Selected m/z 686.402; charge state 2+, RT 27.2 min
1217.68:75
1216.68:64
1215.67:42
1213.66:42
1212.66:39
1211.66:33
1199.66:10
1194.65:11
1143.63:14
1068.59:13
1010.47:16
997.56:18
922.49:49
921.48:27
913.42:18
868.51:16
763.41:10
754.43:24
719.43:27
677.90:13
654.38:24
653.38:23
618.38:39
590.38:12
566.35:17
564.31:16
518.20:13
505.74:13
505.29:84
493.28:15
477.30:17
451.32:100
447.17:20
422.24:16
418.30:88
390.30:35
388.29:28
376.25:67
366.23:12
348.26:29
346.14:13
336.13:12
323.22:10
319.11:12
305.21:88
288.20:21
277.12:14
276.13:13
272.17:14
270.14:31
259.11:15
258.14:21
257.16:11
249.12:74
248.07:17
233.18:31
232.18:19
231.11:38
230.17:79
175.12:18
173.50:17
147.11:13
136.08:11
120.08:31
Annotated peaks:
451.32  y1 +K[TMTpro]
566.35  y2 +D
653.38  y3 +S
754.43  y4 +T
376.25  b1 +[TMTpro]-A
505.29  b2 +E
618.38  b3 +L
719.43  b4 +T
921.48  b6 +SD
348.26  a1
477.30  a2
590.38  a3
305.21  intact tag
Leading candidate: [TMTpro]-AELTSDK[TMTpro] (confidence 0.98)
PTMs: a TMTpro tag on the N-terminus and a TMTpro tag on K7 | Formula: C47[13C]14H104N10[15N]4O20 | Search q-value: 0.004 | Source protein: Syndecan-2 (Sdc2, P34900) | Position in protein: 22-28 | Protein's organism: Rattus norvegicus

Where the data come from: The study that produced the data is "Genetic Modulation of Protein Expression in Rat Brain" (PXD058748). This one is from Rattus norvegicus. Conditions of this sample: material: whole brain. Protein cleavage by trypsin. Fragmentation: HCD; instrument: Orbitrap Fusion.